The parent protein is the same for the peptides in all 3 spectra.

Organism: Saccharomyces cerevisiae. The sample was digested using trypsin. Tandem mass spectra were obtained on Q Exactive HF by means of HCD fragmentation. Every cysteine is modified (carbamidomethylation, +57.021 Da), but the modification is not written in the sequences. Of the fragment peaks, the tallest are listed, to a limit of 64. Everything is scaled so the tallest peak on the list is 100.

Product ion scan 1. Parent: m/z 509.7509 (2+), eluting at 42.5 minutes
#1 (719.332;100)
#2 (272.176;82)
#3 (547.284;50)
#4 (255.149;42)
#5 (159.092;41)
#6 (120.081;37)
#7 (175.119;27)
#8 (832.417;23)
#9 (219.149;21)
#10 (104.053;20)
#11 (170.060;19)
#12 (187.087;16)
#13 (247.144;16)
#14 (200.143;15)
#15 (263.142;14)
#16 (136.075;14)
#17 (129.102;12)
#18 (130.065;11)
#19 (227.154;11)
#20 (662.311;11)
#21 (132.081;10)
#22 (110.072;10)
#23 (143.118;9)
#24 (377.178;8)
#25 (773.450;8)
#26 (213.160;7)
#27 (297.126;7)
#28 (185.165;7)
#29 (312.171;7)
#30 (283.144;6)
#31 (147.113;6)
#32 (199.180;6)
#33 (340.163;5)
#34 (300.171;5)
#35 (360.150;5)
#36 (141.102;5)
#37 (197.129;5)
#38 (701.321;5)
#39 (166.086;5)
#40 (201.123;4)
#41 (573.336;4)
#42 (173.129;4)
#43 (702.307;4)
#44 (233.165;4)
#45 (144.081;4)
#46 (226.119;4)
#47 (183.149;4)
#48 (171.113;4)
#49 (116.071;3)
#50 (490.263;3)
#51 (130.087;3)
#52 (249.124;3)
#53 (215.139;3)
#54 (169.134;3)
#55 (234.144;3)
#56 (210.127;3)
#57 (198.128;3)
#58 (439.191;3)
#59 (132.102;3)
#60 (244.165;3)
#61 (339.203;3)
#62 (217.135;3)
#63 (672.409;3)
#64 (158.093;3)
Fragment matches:
175.119  y1 +R
377.178  y3 +SD
490.263  y4 +L
547.284  y5 +G
662.311  y6 +D
719.332  y7 +G
832.417  y8 +I
300.171  b2 +WI
158.093  y1-NH3
360.150  y3-NH3
701.321  y7-H2O
702.307  y7-NH3
272.176  a2
143.118  internal IG-CO
171.113  internal IG
173.129  internal LS-CO
201.123  internal LS
159.092  imm. W
First choice: WIGDGLSDR
Assignment confidence: high

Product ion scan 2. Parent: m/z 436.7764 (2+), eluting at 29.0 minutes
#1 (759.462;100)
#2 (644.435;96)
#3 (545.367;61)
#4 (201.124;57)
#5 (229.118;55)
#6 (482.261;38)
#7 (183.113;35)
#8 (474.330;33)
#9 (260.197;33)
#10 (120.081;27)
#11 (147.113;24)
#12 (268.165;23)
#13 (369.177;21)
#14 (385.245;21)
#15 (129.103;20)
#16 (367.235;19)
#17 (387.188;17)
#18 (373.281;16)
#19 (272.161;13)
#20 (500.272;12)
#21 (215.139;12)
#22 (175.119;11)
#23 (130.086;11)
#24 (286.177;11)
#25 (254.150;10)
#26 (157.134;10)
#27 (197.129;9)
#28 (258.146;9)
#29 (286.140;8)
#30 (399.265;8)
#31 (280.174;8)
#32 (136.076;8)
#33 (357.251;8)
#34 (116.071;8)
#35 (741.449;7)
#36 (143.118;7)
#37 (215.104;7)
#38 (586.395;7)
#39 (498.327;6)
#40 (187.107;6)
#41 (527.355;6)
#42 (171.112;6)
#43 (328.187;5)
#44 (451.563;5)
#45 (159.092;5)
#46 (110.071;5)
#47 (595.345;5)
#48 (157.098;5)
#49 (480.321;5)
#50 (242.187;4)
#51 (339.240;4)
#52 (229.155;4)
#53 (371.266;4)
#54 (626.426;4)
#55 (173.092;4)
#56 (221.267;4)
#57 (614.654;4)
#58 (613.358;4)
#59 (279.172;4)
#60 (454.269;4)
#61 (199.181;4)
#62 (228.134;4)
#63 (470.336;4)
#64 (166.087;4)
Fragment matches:
147.113  y1 +K
260.197  y2 +I
373.281  y3 +L
474.330  y4 +T
545.367  y5 +A
644.435  y6 +V
759.462  y7 +D
229.118  b2 +LD
328.187  b3 +V
500.272  b5 +AT
613.358  b6 +L
129.103  y1-H2O
130.086  y1-NH3
242.187  y2-H2O
229.155  y4-NH3^2+
527.355  y5-H2O
626.426  y6-H2O
741.449  y7-H2O
482.261  b5-H2O
595.345  b6-H2O
201.124  a2
143.118  internal VA-CO
171.112  internal VA
173.092  internal AT
187.107  internal DV-CO
197.129  internal TL-H2O
215.104  internal DV
215.139  internal TL
254.150  internal VAT-H2O
268.165  internal ATL-H2O
272.161  internal VAT
286.140  internal DVA
286.177  internal ATL
385.245  internal VATL
387.188  internal DVAT
First choice: LDVATLIK
Assignment confidence: high

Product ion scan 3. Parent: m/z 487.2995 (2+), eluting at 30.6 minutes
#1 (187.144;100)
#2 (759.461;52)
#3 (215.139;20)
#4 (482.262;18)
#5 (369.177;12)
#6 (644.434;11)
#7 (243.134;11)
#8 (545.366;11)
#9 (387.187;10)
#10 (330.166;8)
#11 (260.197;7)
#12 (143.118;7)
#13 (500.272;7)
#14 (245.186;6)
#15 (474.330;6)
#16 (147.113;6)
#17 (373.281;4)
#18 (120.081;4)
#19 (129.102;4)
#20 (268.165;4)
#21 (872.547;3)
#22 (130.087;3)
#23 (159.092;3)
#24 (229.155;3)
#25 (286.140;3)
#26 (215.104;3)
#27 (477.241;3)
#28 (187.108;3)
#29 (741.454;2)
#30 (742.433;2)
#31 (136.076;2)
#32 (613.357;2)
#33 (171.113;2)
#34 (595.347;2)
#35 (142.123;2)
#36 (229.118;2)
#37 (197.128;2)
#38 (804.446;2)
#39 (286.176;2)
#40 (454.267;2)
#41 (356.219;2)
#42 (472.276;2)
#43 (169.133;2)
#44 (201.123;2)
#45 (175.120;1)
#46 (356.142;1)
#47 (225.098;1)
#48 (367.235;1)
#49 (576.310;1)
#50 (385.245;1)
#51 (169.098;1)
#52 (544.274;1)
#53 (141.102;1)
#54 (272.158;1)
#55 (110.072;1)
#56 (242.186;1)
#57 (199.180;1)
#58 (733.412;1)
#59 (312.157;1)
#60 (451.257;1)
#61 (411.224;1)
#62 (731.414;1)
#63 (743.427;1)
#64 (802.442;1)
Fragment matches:
147.113  y1 +K
260.197  y2 +I
373.281  y3 +L
474.330  y4 +T
545.366  y5 +A
644.434  y6 +V
759.461  y7 +D
872.547  y8 +L
215.139  b2 +TL
330.166  b3 +D
500.272  b5 +VA
129.102  y1-H2O
130.087  y1-NH3
242.186  y2-H2O
229.155  y4-NH3^2+
741.454  y7-H2O
742.433  y7-NH3
197.128  b2-H2O
312.157  b3-H2O
411.224  b4-H2O
482.262  b5-H2O
187.144  a2
472.276  a5
143.118  internal VA-CO
171.113  internal VA
187.108  internal DV-CO
201.123  internal LD-CO
215.104  internal DV
229.118  internal LD
268.165  internal ATL-H2O
272.158  internal VAT
286.140  internal DVA
286.176  internal ATL
385.245  internal VATL
387.187  internal DVAT
First choice: TLDVATLIK
Assignment confidence: high

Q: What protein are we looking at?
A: V-type proton ATPase catalytic subunit A (VMA1, P17255).

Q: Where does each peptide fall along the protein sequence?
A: WIGDGLSDR (498-506), TLDVATLIK (969-977), LDVATLIK (970-977).

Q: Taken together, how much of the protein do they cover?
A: 18 of 1071 residues, which is 2%.